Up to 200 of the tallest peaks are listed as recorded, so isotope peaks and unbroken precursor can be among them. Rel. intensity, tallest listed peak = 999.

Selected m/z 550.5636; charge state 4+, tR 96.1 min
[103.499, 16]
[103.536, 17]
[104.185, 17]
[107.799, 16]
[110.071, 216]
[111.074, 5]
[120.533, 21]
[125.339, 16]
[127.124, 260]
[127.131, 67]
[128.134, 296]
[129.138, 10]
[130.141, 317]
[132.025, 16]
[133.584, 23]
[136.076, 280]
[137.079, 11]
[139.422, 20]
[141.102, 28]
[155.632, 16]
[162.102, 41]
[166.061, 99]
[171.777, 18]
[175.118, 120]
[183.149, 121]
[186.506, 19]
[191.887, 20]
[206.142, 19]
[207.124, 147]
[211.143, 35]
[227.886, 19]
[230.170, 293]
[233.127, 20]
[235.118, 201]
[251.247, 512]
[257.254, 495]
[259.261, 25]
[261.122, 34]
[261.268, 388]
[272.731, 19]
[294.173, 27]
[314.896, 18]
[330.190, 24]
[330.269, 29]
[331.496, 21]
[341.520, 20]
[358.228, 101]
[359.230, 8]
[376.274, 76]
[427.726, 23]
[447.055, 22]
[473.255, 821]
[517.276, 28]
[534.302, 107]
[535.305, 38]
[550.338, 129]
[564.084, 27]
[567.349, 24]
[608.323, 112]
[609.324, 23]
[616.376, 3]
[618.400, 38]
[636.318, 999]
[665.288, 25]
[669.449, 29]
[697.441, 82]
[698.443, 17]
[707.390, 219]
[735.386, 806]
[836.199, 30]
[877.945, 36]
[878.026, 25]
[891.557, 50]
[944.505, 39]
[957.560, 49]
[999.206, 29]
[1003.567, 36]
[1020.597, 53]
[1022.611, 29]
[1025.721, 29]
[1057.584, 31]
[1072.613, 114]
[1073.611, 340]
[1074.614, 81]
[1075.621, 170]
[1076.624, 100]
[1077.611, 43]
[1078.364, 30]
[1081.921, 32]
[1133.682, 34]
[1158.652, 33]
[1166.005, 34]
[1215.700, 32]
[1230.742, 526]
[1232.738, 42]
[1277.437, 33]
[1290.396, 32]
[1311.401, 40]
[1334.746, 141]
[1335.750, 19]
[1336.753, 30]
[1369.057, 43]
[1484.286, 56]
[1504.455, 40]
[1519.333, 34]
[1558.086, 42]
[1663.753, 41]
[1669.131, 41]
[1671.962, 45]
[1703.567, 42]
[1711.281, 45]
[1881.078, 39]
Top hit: [TMT6plex]-QDYVPHPIEK[TMT6plex]PYVR
Reliability: high
Runners-up: none close
Elemental formula: C97[13C]8H161N23[15N]2O26
Error: -0.0 ppm
Explained intensity: 60%
Backbone bonds with an ion: 10 of 13
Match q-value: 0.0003
Source protein: Uncharacterized protein (MGAL_10B032242, A0A8B6H2U4)
Position in protein: 148-161
Peak labels: 175.12 is y1; 534.30 is y4; 891.56 is y5; 1020.60 is y6; 1133.68 is y7; 567.35 is y7^2; 1230.74 is y8; 358.23 is b1; 473.26 is b2; 636.32 is b3; 735.39 is b4; 517.28 is y4-17; 1003.57 is y6-17; 608.32 is a3; 707.39 is a4; 183.15 is internal PI-28; 207.12 is internal PH-28; 211.14 is internal PI; 233.13 is internal PY-28; 235.12 is internal PH; 261.12 is internal PY; 697.44 is internal PIEK[TMT6plex]; 957.56 is internal PIEK[TMT6plex]PY; 110.07 is immonium H; 136.08 is immonium Y; 230.17 is intact tag; 127.12 is reporter ion; 127.13 is reporter ion; 128.13 is reporter ion; 129.14 is reporter ion; 130.14 is reporter ion; 111.07 is immonium H isotope; 137.08 is immonium Y isotope; 359.23 is b1 isotope; 535.31 is y4 isotope; 609.32 is a3 isotope; 698.44 is internal PIEK[TMT6plex] isotope

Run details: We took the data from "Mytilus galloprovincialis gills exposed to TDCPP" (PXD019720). The sample was sourced from Mytilus galloprovincialis. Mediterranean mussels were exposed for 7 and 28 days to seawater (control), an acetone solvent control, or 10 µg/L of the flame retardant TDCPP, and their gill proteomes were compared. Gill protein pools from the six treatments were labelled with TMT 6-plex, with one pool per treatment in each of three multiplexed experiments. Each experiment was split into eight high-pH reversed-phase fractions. Sample conditions: run type: fraction series; material: gills; mixed conditions: control, solvent control (acetone) and TDCPP 10 µg/L at 7 and 28 days; extract: high pH reversed-phase peptide fraction; fraction: fraction 5. The enzyme used for digestion was trypsin. Instrument of acquisition: LTQ Orbitrap Elite.